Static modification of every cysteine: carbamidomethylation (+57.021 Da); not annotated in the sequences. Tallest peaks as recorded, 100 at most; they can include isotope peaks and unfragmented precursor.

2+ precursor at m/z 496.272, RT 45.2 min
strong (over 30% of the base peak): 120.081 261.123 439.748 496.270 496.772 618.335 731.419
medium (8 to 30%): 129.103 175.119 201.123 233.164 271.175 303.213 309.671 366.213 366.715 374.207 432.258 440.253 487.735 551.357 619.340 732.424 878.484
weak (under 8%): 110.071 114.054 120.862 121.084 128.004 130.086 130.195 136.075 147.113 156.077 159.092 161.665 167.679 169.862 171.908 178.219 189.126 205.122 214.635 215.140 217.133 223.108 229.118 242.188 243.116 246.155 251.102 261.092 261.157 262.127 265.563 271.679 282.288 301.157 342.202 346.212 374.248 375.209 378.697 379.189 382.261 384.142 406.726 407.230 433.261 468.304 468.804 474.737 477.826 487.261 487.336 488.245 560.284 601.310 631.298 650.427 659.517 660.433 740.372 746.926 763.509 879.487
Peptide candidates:
  (+42.01)-AFLWEKR, high
PTMs: acetylation on the N-terminus
Molecular formula: C48H70N12O11
Calculated mass: 990.5287 Da
Share of listed intensity explained: 80%
Stretches of unproven order: none
Peak assignments: b1 = 114.054, imm F = 120.081, imm F isotope = 121.084, imm W = 159.092, y1 = 175.119, int FL-CO = 233.164, b2 = 261.123, int FL = 261.157, b2 isotope = 262.127, y4-NH3^2+ = 301.157, y2 = 303.213, y4^2+ = 309.671, a3 = 346.212, y5^2+ = 366.213, y5^2+ isotope = 366.715, b3 = 374.207, b3 isotope = 375.209, y3 = 432.258, y3 isotope = 433.261, y6^2+ = 439.748, y6^2+ isotope = 440.253, precursor-H2O^2+ = 487.261, precursor^2+ = 496.270, precursor^2+ isotope = 496.772, b4 = 560.284, y4-NH3 = 601.310, y4 = 618.335, y4 isotope = 619.340, y5 = 731.419, y5 isotope = 732.424, y6 = 878.484, y6 isotope = 879.487

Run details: Experimental condition: run type: standard; material: synthetic tryptic peptide pool. The spectra come from Orbitrap Fusion ETD, and fragmentation was by HCD. These are synthetic peptides, not a digest.